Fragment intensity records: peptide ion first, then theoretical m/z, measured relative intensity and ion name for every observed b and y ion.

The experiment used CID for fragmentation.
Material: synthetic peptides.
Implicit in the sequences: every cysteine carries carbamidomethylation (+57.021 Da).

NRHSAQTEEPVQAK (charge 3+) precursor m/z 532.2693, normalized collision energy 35
218.1499 20 y2
248.1248 20 b4^2
271.1513 50 b2
271.6685 10 y5^2
283.6433 30 b5^2
346.2085 20 y3
347.6726 200 b6^2
398.1964 80 b7^2
408.2102 30 b3
445.2769 20 y4
451.2349 30 y8^2
462.7177 230 b8^2
495.2422 30 b4
515.2642 999 y9^2
527.2390 170 b9^2
542.3297 230 y5
550.7828 20 y10^2
566.2794 140 b5
625.2996 20 b11^2
662.8282 20 y12^2
671.3723 140 y6
689.3289 40 b12^2
694.3380 60 b6
724.8475 50 b13^2
800.4149 90 y7
901.4625 110 y8
1029.5211 10 y9
1053.4708 10 b9

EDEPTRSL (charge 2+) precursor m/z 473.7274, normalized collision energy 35
219.1339 270 y2
245.0768 40 b2
287.1714 999 y5^2
351.6927 40 y6^2
364.6641 20 b6^2
374.1194 200 b3
375.2350 290 y3
408.1801 150 b7^2
409.2061 40 y7^2
572.2198 20 b5
573.3355 869 y5
702.3781 90 y6
728.3210 40 b6
815.3530 40 b7
817.4050 10 y7

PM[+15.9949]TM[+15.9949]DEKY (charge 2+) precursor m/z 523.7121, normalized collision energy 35
182.0812 132 y1
245.0954 113 b2
310.1761 113 y2
346.1431 38 b3
401.6680 38 y6^2
433.1751 245 b7^2
439.2187 679 y3
475.1857 38 y7^2
493.1785 151 b4
554.2457 38 y4
608.2054 999 b5
701.2811 57 y5
737.2480 471 b6
802.3287 283 y6
865.3430 226 b7
949.3641 57 y7

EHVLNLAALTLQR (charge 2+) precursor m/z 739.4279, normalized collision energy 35
267.1088 250 b2
303.1775 94 y2
366.1772 375 b3
416.2616 187 y3
479.2613 156 b4
517.3093 874 y4
593.3042 125 b5
630.3933 406 y5
674.9066 187 y12^2
701.4304 718 y6
706.3882 375 b6
772.4676 999 y7
777.4254 343 b7
848.4625 281 b8
885.5516 406 y8
961.5466 500 b9
999.5945 718 y9
1062.5942 125 b10
1112.6786 812 y10
1175.6783 31 b11
1211.7471 531 y11
1303.7368 62 b12

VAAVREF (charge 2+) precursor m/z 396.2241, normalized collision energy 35
166.0863 50 y1
171.1128 350 b2
242.1499 80 b3
311.1714 50 y5^2
313.6847 50 b6^2
341.2183 50 b4
346.6899 30 y6^2
451.2299 110 y3
497.3195 10 b5
550.2984 140 y4
621.3355 999 y5
626.3621 50 b6
692.3726 130 y6

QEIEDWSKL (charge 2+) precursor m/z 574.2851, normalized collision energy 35
258.1085 180 b2
260.1969 280 y2
347.2289 699 y3
371.1925 170 b3
389.1925 40 y6^2
445.7346 420 y7^2
500.2351 290 b4
508.7378 300 b8^2
510.2558 30 y8^2
533.3082 839 y4
615.2620 140 b5
648.3351 999 y5
777.3777 889 y6
801.3414 100 b6
888.3734 260 b7
890.4618 480 y7
1016.4683 60 b8
1019.5044 20 y8

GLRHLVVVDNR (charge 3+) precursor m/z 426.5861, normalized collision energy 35
171.1128 40 b2
232.6400 10 b4^2
252.1323 30 y4^2
289.1619 529 y2
301.6665 40 y5^2
327.2139 20 b3
338.7163 999 b6^2
351.2007 30 y6^2
388.2505 500 b7^2
404.1888 160 y3
407.7427 140 y7^2
437.7847 100 b8^2
464.2728 110 b4
476.2722 10 y8^2
495.2982 669 b9^2
503.2572 360 y4
552.3196 20 b10^2
554.3227 30 y9^2
577.3569 140 b5
602.3256 589 y5
676.4253 120 b6
701.3940 60 y6
775.4937 30 b7

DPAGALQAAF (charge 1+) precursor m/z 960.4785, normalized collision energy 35
412.1827 30 b5
436.2191 20 y4
525.2667 110 b6
653.3253 200 b7
677.3617 20 y7
724.3624 529 b8
748.3988 20 y8
795.3995 999 b9
845.4516 10 y9

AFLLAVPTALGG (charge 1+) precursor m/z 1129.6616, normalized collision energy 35
445.2809 30 b4
515.2824 569 y6
516.3181 100 b5
614.3508 100 y7
615.3865 330 b6
685.3879 40 y8
712.4392 10 b7
798.4720 30 y9
813.4869 50 b8
884.5240 500 b9
911.5560 110 y10
997.6081 999 b10
1054.6295 350 b11
1058.6245 10 y11

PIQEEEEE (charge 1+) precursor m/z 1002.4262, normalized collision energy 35
339.2027 110 b3
468.2453 170 b4
597.2878 310 b5
664.2308 20 y5
726.3304 589 b6
792.2894 130 y6
855.3730 999 b7
905.3735 10 y7

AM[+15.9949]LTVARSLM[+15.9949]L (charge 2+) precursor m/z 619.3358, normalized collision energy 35
219.0798 80 b2
279.1373 170 y2
318.1809 20 y5^2
332.1638 80 b3
392.2214 40 y3
433.2115 130 b4
453.7575 50 y8^2
479.2534 70 y4
480.2708 50 b9^2
510.2995 30 y9^2
532.2800 140 b5
553.7885 999 b10^2
583.8172 60 y10^2
603.3171 80 b6
635.3545 160 y5
706.3916 490 y6
759.4182 130 b7
805.4600 250 y7
846.4502 60 b8
906.5077 290 y8
959.5342 519 b9
1019.5918 270 y9
1106.5697 10 b10

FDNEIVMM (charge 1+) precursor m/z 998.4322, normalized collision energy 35
377.1456 40 b3
493.2513 629 y4
506.1881 190 b4
619.2722 559 b5
622.2939 20 y5
718.3406 999 b6
736.3368 80 y6
849.3811 929 b7
851.3638 20 y7

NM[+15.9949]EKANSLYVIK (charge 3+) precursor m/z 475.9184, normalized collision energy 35
147.1128 30 y1
260.1969 70 y2
262.0856 340 b2
295.6338 10 b5^2
318.2100 60 y5^2
352.6552 50 b6^2
359.2653 150 y3
361.7260 60 y6^2
391.1282 30 b3
396.1713 70 b7^2
418.7475 80 y7^2
452.7133 140 b8^2
454.2660 539 y8^2
518.3135 150 y9^2
519.2231 30 b4
522.3286 999 y4
534.2449 70 b9^2
582.8348 739 y10^2
583.7792 579 b10^2
590.2603 30 b5
635.4127 180 y5
640.3212 20 b11^2
656.3525 310 y11^2
704.3032 40 b6
722.4447 160 y6
791.3352 30 b7
836.4876 30 y7
904.4193 10 b8
907.5247 20 y8

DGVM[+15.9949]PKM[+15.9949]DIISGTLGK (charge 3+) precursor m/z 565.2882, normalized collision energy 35
204.1343 30 y2
272.1241 40 b3
281.6634 10 y6^2
317.2183 30 y3
338.2054 80 y7^2
394.7475 10 y8^2
396.1750 10 b7^2
418.2660 40 y4
419.1595 200 b4
452.2609 20 y9^2
453.6884 70 b8^2
475.2875 210 y5
510.2305 959 b9^2
516.2123 20 b5
525.7786 60 y10^2
589.8261 10 y11^2
610.2885 190 b11^2
638.7993 190 b12^2
644.3073 20 b6
675.4036 999 y7
711.8702 280 y13^2
745.8651 20 b14^2
761.4044 20 y14^2
774.3759 20 b15^2
788.4876 30 y8
791.3427 20 b7
903.5146 20 y9
906.3696 80 b8
1019.4536 150 b9